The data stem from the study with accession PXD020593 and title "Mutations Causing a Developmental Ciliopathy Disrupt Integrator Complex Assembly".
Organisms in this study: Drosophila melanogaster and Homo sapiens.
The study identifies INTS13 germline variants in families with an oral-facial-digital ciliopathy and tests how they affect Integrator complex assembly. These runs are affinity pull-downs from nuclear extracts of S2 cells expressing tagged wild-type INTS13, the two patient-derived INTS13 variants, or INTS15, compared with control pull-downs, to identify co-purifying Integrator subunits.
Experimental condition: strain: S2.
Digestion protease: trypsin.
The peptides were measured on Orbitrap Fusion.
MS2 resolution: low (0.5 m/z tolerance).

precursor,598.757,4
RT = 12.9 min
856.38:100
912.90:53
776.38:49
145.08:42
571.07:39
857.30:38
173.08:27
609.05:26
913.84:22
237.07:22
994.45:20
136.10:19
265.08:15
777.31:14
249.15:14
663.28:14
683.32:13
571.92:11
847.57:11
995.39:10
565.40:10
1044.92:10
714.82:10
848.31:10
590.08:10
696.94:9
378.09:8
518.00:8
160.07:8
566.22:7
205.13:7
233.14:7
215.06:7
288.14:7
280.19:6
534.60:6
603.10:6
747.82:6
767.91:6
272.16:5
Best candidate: TAMTYIC[+57.0215]GEC[+57.0215]HHENEMRPR
Confidence in the match: 99%
PTMs: carbamidomethylation on C7 and carbamidomethylation on C10
Bond coverage: 10 of 18
Protein match: DNA-directed RNA polymerases I, II, and III subunit RPABC4 (Polr2K, Q6IGE3)
Protein positions: 12-30
Species: Drosophila melanogaster
Neutral mass: 2390.999 Da
Order not fixed by the main ion series: T1-A2, C10-E15, M16-R17, P18-R19
Annotated peaks:
856.38:100 <y13²⁺>
912.90:53 <y14²⁺>
776.38:49 <y12²⁺>
145.08:42 <a2>
571.07:39 <none>
857.30:38 <none>
173.08:27 <b2>
609.05:26 <y14³⁺>
913.84:22 <none>
237.07:22 <none>
994.45:20 <y15²⁺>
136.10:19 <imm. Y>
265.08:15 <none>
777.31:14 <none>
249.15:14 <none>
663.28:14 <none>
683.32:13 <y10²⁺>
571.92:11 <none>
847.57:11 <y13-H2O²⁺>
995.39:10 <none>
565.40:10 <none>
1044.92:10 <y16²⁺>
714.82:10 <none>
848.31:10 <none>
590.08:10 <none>
696.94:9 <none>
378.09:8 <none>
518.00:8 <y12³⁺>
160.07:8 <none>
566.22:7 <none>
205.13:7 <none>
233.14:7 <none>
215.06:7 <none>
288.14:7 <none>
280.19:6 <y4²⁺>
534.60:6 <none>
603.10:6 <none>
747.82:6 <y11²⁺>
767.91:6 <none>
272.16:5 <y2>